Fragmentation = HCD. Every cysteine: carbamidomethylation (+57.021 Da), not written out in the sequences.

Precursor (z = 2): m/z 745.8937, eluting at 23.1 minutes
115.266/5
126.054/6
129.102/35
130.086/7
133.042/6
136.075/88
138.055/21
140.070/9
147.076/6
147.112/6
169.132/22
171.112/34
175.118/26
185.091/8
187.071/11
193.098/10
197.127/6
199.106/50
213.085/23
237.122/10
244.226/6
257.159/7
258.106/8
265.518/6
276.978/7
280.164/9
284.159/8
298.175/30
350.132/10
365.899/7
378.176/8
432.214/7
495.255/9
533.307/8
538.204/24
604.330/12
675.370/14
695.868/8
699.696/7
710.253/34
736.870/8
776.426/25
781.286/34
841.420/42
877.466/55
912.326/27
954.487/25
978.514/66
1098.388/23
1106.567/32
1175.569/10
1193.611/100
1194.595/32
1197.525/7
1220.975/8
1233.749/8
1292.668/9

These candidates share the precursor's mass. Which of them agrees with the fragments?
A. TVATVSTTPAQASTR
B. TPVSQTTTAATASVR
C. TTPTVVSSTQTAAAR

B
Matched ions (b and y): 1 for A, 12 for B and 1 for C.

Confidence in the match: 99%
Ion assignments:
  175.12 y1
  533.31 y5
  604.33 y6
  675.37 y7
  776.43 y8
  877.47 y9
  978.51 y10
  1106.57 y11
  1193.61 y12
  1292.67 y13
  199.11 b2
  298.18 b3
  257.16 y2-NH3
  280.16 b3-H2O
  495.26 b5-H2O
  171.11 a2
  736.87 precursor-H2O^2+
  169.13 int(PV-CO)
  197.13 int(PV)
  284.16 int(PVS)